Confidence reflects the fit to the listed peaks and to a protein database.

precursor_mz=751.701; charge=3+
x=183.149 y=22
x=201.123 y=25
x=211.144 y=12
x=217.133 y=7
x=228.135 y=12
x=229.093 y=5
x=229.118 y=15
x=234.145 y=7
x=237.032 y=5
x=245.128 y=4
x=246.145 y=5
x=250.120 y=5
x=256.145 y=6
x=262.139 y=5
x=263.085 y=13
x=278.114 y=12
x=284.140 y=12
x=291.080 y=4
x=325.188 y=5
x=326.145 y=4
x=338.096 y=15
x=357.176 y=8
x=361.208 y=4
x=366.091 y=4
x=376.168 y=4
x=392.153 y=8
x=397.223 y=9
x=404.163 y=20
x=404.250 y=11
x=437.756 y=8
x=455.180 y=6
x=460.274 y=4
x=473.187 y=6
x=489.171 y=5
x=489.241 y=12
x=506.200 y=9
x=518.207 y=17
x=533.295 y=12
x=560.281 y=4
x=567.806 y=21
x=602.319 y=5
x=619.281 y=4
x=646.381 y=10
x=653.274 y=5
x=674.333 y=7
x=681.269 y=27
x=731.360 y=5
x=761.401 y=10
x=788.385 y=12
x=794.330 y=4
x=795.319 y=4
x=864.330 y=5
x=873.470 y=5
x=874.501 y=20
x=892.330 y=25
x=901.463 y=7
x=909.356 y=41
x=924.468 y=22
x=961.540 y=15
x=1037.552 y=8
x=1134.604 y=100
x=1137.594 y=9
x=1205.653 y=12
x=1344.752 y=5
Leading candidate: C[Pyro-carbamidomethyl]FLNYNNPLPLYDIEGISK
Match probability: 0.75
Next best: other - 0.25
Precursor neutral mass: 2252.081 Da
Identified fragments:
PL-CO internal 183.15
IS internal 201.12
PL internal 211.14
LN internal 228.14
NN internal 229.09
DI internal 229.12
y2 234.15
NY-CO internal 250.12
a2 263.09
NY internal 278.11
b2 291.08
NPL internal 325.19
NNP internal 326.15
a3 376.17
b3 404.16
y4 404.25
NYNN internal 506.20
b4 518.21
y5 533.30
y10²⁺ 567.81
PLYDI internal 602.32
y6 646.38
a5 653.27
b5 681.27
PLYDIE internal 731.36
y7 761.40
b6 795.32
b7-NH3 892.33
b7 909.36
y8 924.47
y9 1037.55
y10 1134.60
y12 1344.75

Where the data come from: The sample was taken from Psylliodes chrysocephalus. Experimental condition: material: whole body, adult females (pool of 4). Proteins were digested with trypsin. The spectra come from Q Exactive, and fragmentation was by HCD.